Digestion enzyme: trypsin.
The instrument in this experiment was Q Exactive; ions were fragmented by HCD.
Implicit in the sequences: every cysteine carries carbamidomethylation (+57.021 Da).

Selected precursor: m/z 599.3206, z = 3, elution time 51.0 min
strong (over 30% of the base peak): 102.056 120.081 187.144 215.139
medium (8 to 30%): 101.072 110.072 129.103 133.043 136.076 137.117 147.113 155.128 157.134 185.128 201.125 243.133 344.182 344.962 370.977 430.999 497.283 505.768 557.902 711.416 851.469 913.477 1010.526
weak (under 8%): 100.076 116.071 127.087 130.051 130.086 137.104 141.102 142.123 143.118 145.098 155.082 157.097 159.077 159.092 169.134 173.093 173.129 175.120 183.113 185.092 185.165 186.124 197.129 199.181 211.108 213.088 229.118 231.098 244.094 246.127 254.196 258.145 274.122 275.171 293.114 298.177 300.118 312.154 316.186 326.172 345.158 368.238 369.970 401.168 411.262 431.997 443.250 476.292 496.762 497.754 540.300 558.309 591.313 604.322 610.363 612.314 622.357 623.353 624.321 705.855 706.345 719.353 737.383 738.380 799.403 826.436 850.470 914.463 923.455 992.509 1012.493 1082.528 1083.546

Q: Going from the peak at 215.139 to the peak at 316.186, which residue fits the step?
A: Taking the difference yields 101.047, in agreement with threonine (T), residue mass 101.048.

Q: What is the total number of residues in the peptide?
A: 16 amino acid residues.

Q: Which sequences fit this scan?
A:
- TITLEVEPSDTIENVK[Label:13C(6)15N(2)] (99%)

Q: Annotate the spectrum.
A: y1+ (155.128) | y2+ (254.196) | y3+ (368.238) | y4+ (497.283) | y5+ (610.363) | y6+ (711.416) | y7+ (826.436) | y8+ (913.477) | y9+ (1010.526) | y9++ (505.768) | b2+ (215.139) | b3+ (316.186) | b5+ (558.309) | y1-H2O+ (137.117) | y9-H2O+ (992.509) | y9-H2O++ (496.762) | b2-H2O+ (197.129) | b3-H2O+ (298.177) | b4-H2O+ (411.262) | b5-H2O+ (540.300) | a2+ (187.144) | PSD internal (300.118) | VEP internal (326.172) | TLE internal (344.182) | PSDT internal (401.168) | TLEV internal (443.250) | imm(E) (102.056)

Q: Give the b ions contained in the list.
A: b2, b3 and b5.

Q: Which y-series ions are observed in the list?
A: y1, y2, y3, y4, y5, y6, y7, y8 and y9.

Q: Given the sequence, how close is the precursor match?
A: The calculated m/z equals 599.3187; accordingly, the error equals +3.2 ppm.